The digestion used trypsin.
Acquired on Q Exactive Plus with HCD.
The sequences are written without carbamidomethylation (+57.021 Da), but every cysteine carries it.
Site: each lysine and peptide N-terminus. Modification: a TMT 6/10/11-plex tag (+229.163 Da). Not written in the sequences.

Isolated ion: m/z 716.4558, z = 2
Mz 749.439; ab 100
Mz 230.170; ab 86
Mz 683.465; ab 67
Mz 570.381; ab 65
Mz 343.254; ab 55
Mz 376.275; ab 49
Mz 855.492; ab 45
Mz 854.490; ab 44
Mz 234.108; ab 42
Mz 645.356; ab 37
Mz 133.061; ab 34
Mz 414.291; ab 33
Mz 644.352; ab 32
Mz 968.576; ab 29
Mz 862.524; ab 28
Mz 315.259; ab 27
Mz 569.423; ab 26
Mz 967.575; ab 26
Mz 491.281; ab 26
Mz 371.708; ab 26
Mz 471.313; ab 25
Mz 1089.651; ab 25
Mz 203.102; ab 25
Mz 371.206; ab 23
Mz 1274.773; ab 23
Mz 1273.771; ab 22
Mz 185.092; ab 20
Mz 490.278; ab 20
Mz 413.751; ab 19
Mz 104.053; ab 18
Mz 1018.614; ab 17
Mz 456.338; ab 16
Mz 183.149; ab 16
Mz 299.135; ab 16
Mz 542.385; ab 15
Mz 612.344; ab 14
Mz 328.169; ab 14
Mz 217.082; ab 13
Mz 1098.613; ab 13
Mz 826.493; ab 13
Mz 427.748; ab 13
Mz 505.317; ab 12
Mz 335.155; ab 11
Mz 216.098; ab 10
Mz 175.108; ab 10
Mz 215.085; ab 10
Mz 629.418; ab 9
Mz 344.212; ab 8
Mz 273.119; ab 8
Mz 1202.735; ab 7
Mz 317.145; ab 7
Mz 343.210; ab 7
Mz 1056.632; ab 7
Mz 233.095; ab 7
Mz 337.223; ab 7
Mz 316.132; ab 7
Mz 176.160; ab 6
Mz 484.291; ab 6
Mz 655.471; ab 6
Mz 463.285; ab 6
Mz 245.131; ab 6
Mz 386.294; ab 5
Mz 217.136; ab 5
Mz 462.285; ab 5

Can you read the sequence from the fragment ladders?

The precursor ion (m/z 716.4558, charge 2+) has a neutral mass of 1430.897 Da.

y ions in order from the C-terminus, measured from water plus a proton (19.018):
y1 376.275: +357.257 = K(+229.16)
y2 505.317: +129.042 = E
y4 749.439: +244.122 = tentatively F + P, or L/I + M, order unknown
y5 862.524: +113.085 = L/I
y? 1018.614: +156.090 = tentatively R, or G + V, order unknown
y? 1089.651: +71.037 = A
Spacing between the final y ion and MH+: 342.25 = L/I with the terminal +229.16

b ladder from the N-terminus, baseline proton = 1.007:
b1 343.254: +342.247 = L/I with the terminal +229.16
b2 414.291: +71.037 = A
b3 471.313: +57.022 = G
b4 570.381: +99.068 = V
b5 683.465: +113.084 = L/I
b? 1056.632: +373.167 = unidentified residues
The gap from the last b ion to the whole peptide (MH+, less water) is 357.26, which corresponds to K(+229.16)

Reading, N- to C-terminus: LAGVL[244.122 Da]EK (unresolved stretches are given as masses). Each L may be isoleucine.

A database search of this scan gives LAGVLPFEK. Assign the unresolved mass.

244.122 Da is PF, whose residues add up to 244.121.
The peptide's calculated mass is 1430.890 Da.

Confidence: near certain, 99%
Explained peaks:
whole tag: 230.170
a1: 315.259
b1: 343.254
y1: 376.275
a2: 386.294
b2: 414.291
b3: 471.313
y2: 505.317
a4: 542.385
b4: 570.381
a5: 655.471
b5: 683.465
y4: 749.439
y5: 862.524
y7: 1018.614
b8: 1056.632
y8: 1089.651